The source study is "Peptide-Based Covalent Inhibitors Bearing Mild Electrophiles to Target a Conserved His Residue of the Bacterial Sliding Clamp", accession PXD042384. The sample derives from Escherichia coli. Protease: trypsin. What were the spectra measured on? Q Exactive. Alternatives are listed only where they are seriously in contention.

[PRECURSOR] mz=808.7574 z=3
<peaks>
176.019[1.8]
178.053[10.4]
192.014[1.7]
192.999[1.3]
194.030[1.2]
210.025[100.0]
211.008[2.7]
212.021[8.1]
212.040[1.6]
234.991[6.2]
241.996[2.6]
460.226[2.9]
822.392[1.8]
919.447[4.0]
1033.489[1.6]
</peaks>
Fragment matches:
822.392: y7
919.447: y8
460.226: y8++
1033.489: y9
Peptide: TIQLLEGELPSPINPPSGC(+57.02)VFR (confidence 60%) or anything else (confidence 40%)
Precursor neutral mass: 2423.250 Da